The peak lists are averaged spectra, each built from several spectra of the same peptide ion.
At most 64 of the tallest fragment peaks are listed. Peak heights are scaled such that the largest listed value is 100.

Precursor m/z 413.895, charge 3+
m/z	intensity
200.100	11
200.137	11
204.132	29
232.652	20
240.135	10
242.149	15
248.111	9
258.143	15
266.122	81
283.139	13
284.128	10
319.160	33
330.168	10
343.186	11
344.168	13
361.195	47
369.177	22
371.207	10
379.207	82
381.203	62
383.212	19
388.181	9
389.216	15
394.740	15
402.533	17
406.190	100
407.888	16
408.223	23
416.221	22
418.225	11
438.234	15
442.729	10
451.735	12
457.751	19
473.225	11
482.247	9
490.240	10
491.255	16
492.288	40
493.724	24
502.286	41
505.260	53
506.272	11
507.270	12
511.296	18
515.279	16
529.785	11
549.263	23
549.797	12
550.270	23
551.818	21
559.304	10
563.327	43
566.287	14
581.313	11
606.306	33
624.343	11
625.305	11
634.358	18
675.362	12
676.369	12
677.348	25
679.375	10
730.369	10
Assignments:
* 204.132 = y2
* 319.160 = y3
* 406.190 = y4
* 505.260 = y5
* 606.306 = y6
* 677.348 = y7
* 551.818 = y11^2+
* 266.122 = b2
* 379.207 = b3
* 492.288 = b4
* 563.327 = b5
* 634.358 = b6
* 388.181 = y4-18
* 330.168 = y7-18^2+
* 730.369 = y8-18
* 248.111 = b2-18
* 361.195 = b3-18
* 407.888 = prec-18^3+
* 408.223 = prec-17^3+
* 242.149 = int QL
* 506.272 = y5 isotope
Assignment: HQLIAATVSDGK, probability 0.99
Mods: none; Chemical formula: C53H90N16O18; Calculated mass: 1238.6619 Da; Backbone bonds with an ion: 10 of 11; Order not shown by the fragments: G11-K12

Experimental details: The material is from Zea mays. The fragments were produced by CID.